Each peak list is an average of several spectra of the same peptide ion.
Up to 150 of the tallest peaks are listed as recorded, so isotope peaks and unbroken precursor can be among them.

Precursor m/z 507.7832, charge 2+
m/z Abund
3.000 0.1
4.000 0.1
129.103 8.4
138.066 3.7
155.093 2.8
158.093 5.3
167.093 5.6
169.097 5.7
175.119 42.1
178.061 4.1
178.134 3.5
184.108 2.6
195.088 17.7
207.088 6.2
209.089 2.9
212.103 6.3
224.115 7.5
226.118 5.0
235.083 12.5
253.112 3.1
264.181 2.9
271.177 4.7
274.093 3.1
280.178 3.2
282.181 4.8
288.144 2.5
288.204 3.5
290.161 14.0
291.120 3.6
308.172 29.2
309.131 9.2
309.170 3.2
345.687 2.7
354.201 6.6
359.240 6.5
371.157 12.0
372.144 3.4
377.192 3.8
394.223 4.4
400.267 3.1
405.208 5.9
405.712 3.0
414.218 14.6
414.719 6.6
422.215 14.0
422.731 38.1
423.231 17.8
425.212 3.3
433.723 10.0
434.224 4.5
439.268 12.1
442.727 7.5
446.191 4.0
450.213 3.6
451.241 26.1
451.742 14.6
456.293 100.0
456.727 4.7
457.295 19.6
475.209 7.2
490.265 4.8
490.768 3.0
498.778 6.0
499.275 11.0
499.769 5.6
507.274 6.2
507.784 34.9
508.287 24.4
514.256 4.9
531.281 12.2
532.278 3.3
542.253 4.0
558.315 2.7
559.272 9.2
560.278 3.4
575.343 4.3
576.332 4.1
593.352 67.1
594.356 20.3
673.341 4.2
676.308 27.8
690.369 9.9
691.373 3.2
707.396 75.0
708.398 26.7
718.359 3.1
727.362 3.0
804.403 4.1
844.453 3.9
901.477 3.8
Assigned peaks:
158.093 y1-NH3
167.093 internal-GH-CO
169.097 internal-PA
175.119 y1
195.088 internal-GH
271.177 y2-NH3
280.178 a3
282.181 internal-PAI
288.204 y2
290.161 b3-H2O
308.172 b3
309.131 internal-GHN
309.170 b3 isotope
345.687 y6-NH3++
354.201 y6++
359.240 y3
394.223 a4
414.218 y7-NH3++
414.719 y7-NH3++ isotope
422.215 b4
422.731 y7++
423.231 y7++ isotope
439.268 y4-NH3
442.727 y8-NH3++
446.191 internal-GHNH
451.241 y8++
451.742 y8++ isotope
456.293 y4
457.295 y4 isotope
498.778 prec-H2O++
499.275 prec-NH3++
499.769 prec-NH3++ isotope
507.784 prec++
508.287 prec++ isotope
531.281 a5
532.278 a5 isotope
542.253 b5-NH3
559.272 b5
560.278 b5 isotope
593.352 y5
594.356 y5 isotope
690.369 y6-NH3
691.373 y6-NH3 isotope
707.396 y6
708.398 y6 isotope
727.362 b7
844.453 y7
901.477 y8
Candidates, best first:
1) LGHNHPAIR (confidence 99%)
Modifications: none
Formula: C44H71N17O11
Intensity explained: 78%
Source protein: Glutamate-1-semialdehyde 2,1-aminomutase (hemL, P23893)
Taxon: Escherichia coli
Residues the ladder does not order: none

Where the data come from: The sample under study is from Escherichia coli. For these spectra the fragmentation method was HCD.